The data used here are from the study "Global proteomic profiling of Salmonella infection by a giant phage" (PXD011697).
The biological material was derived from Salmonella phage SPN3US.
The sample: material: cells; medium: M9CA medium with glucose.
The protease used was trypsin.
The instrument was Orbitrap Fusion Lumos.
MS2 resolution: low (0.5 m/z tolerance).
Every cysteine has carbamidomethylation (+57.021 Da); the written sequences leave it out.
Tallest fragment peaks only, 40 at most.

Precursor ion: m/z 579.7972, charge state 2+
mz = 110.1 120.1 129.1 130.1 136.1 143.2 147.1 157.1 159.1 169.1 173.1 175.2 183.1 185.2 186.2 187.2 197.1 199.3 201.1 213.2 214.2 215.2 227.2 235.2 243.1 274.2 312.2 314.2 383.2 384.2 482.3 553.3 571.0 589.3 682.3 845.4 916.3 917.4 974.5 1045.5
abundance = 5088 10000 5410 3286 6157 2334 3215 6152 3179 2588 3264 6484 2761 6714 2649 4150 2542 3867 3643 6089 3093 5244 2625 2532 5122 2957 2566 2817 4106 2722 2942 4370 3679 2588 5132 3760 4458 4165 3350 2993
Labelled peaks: 175.2 = y1 +R | 312.2 = y2 +H | 383.2 = y3 +A | 482.3 = y4 +V | 553.3 = y5 +A | 682.3 = y6 +E | 845.4 = y7 +Y | 916.3 = y8 +A | 1045.5 = y9 +E | 243.1 = b2 +IE | 314.2 = b3 +A | 157.1 = y1-H2O | 589.3 = b5-NH3 | 215.2 = a2 | 571.0 = precursor-H2O 2+ | 110.1 = H immonium | 136.1 = Y immonium
Sequence: IEAYEAVAHR 99%
Mods: none; Chemical formula: C51H79N15O16; Calculated monoisotopic mass: 1157.5829 Da; Mass error: -2.7 ppm; Share of listed intensity explained: 46%; Termini: one end was not made by the enzyme; Residues the ladder does not order: none